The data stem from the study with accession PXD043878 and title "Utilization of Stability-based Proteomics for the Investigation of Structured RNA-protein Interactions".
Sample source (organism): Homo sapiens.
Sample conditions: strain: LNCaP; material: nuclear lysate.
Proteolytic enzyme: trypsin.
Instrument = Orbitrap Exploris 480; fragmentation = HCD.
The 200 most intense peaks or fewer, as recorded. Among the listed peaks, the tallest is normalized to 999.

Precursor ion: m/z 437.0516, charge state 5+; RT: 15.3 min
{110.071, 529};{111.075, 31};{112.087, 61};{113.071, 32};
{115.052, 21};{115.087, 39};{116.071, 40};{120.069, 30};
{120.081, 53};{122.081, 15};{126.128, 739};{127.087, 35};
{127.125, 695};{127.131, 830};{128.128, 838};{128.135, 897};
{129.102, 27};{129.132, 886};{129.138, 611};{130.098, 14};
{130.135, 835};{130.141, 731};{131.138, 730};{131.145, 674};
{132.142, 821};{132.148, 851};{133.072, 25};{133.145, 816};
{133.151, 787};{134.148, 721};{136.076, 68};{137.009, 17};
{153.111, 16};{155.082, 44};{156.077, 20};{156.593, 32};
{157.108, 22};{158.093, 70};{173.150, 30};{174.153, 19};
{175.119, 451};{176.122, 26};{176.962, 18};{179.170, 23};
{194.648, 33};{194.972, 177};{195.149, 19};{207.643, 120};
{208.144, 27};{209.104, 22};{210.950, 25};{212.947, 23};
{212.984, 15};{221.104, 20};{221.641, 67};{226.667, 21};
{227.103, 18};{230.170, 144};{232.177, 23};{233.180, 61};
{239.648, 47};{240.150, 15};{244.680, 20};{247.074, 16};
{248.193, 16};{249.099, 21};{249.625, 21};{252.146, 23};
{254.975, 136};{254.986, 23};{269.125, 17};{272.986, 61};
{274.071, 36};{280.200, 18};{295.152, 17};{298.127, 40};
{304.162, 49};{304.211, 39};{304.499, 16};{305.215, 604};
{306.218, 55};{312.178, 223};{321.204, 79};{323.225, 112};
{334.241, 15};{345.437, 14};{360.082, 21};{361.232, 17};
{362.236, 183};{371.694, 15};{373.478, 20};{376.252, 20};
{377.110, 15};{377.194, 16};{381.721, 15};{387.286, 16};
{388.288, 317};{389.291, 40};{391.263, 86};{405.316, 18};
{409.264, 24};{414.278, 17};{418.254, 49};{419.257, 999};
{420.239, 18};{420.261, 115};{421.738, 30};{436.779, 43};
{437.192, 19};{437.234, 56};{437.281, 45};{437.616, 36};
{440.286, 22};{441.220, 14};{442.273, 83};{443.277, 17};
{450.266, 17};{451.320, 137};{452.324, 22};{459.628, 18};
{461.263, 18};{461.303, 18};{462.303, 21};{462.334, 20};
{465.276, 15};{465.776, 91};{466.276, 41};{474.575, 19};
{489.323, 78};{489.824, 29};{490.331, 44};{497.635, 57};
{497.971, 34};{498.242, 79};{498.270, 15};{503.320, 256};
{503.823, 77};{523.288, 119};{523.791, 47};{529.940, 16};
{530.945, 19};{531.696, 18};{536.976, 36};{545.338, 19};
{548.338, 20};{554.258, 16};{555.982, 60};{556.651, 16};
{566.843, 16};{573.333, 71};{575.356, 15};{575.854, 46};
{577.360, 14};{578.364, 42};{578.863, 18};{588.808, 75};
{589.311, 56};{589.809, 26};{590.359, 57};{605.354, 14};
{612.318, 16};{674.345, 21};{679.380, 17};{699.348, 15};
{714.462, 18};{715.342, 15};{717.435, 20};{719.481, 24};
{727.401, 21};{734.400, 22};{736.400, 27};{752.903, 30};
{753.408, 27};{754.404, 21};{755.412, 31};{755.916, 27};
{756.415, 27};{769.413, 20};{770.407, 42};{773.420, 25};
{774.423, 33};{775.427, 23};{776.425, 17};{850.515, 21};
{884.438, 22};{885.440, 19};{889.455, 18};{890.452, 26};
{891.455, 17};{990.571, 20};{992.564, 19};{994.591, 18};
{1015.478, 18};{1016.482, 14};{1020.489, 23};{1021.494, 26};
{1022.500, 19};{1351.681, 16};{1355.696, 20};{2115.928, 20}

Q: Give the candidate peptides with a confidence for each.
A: [TMTpro]-GGPGK[TMTpro]MDK[TMTpro]GEHR
Estimated confidence: 99%

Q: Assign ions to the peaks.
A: 110.071 is H immonium | 111.075 is H immonium M+1 | 112.087 is R-NH3 immonium | 126.128 is reporter ion | 127.087 is GP-CO internal | 127.125 is reporter ion | 127.131 is reporter ion | 128.128 is reporter ion | 128.135 is reporter ion | 129.132 is reporter ion | 129.138 is reporter ion | 130.135 is reporter ion | 130.141 is reporter ion | 131.138 is reporter ion | 131.145 is reporter ion | 132.142 is reporter ion | 132.148 is reporter ion | 133.145 is reporter ion | 133.151 is reporter ion | 134.148 is reporter ion | 155.082 is GP internal | 156.593 is y2++ | 157.108 is y1-H2O | 158.093 is y1-NH3 | 175.119 is y1 | 176.122 is y1 M+1 | 247.074 is MD internal | 249.625 is y4++ | 295.152 is y2-NH3 | 305.215 is cleaved tag | 306.218 is cleaved tag M+1 | 312.178 is y2 | 334.241 is a1 | 362.236 is b1 | 391.263 is a2 | 419.257 is b2 | 420.261 is b2 M+1 | 441.220 is y3 | 462.334 is GK[TMTpro]-CO internal | 465.776 is y5++ | 466.276 is y5++ M+1 | 490.331 is GK[TMTpro] internal | 498.242 is y4 | 503.320 is b5++ | 503.823 is b5++ M+1 | 523.288 is y6++ | 523.791 is y6++ M+1 | 536.976 is y8+++ | 545.338 is a4 | 548.338 is DK[TMTpro] internal | 555.982 is y9+++ | 573.333 is b4 | 588.808 is y7++ | 589.311 is y7++ M+1 | 589.809 is y7++ M+2 | 605.354 is DK[TMTpro]G internal | 679.380 is K[TMTpro]MD internal | 734.400 is DK[TMTpro]GE internal | 736.400 is GK[TMTpro]MD internal

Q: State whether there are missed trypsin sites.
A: 2 skipped, after K5 and K8.